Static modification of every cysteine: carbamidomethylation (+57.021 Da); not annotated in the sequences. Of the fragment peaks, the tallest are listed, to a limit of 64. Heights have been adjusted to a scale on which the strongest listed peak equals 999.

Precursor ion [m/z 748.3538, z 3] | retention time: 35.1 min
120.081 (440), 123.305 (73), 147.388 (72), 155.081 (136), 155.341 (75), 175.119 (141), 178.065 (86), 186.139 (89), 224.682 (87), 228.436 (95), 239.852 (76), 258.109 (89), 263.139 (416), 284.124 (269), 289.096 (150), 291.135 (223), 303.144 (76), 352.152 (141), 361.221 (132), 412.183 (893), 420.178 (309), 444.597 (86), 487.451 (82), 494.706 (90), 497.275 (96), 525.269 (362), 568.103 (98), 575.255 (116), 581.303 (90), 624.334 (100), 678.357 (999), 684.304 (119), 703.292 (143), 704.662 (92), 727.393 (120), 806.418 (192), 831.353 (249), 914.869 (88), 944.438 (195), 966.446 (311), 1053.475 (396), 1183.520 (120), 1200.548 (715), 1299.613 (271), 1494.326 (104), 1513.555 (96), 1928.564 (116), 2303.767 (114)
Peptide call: [Delta:H(2)C(2)]-TYEPGEQIVFSCQPGYVSR
Chance of being right: 0.75
Could also be: another sequence or form, 0.25
Measured neutral mass: 2242.040 Da
Identified fragments: 678.357: y6 | 412.183: int(PGEQ) | 1200.548: y10 | 120.081: F immonium | 263.139: a2 | 1053.475: y9 | 525.269: int(PGEQI) | 966.446: y8 | 420.178: b3 | 1299.613: y11 | 284.124: int(EPG) | 831.353: b7 | 291.135: b2 | 944.438: b8 | 806.418: y7 | 289.096: int(CQ) | 703.292: b6 | 175.119: y1 | 155.081: int(PG) | 361.221: y3 | 1183.520: y10-17 | 624.334: int(PGEQIV) | 581.303: y5 | 258.109: int(EQ)

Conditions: Protease used: trypsin. The experiment used Q Exactive as its mass spectrometer.